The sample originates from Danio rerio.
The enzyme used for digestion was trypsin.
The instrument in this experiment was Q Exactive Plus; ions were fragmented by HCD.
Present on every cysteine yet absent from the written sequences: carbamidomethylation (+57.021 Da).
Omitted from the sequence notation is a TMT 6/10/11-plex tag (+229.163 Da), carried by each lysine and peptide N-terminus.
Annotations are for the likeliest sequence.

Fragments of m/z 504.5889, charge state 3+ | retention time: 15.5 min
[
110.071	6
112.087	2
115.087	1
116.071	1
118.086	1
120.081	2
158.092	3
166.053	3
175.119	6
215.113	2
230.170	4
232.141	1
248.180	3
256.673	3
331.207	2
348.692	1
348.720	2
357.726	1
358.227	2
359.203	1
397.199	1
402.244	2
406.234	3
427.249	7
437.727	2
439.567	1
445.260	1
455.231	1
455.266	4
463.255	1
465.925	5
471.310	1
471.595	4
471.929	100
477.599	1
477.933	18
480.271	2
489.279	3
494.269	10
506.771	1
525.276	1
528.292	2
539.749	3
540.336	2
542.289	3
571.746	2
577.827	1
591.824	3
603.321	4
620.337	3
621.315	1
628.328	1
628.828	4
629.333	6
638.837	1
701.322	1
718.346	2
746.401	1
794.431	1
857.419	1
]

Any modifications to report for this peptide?
Yes. Modification list: phosphorylation on S2.

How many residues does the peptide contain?
11 residues.

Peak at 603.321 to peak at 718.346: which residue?
Between the peaks lies a gap of 115.025, matching aspartate (D), for which the residue mass is 115.027.

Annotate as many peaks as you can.
175.119 (y1), 232.141 (y2), 331.207 (y3), 402.244 (y4), 489.279 (y5), 603.321 (y6), 718.346 (y7), 437.727 (y8++), 494.269 (y9++), 358.227 (b1), 158.092 (y1-NH3), 215.113 (y2-NH3), 701.322 (y7-NH3), 857.419 (y8-NH3), 427.249 (b2-H3PO4), 540.336 (b3-H3PO4), 348.720 (b4-H3PO4++), 406.234 (b5-H3PO4++), 463.255 (b6-H3PO4++), 506.771 (b7-H3PO4++), 542.289 (b8-H3PO4++), 591.824 (b9-H3PO4++), 620.337 (b10-H3PO4++), 471.929 (p-H3PO4+++), 112.087 (Imm-R-NH3), 230.170 (tag ion)

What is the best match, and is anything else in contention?
QS[Phospho]IRDNSAVGR
How sure: confident, 99%

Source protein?
Protein-glutamine gamma-glutamyltransferase K (tgm1l1, A0ACD6B7Y3), residues 6 to 16.

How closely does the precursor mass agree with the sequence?
That is an error of -0.5 ppm, since the calculated m/z is 504.5891.

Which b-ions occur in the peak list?
b1.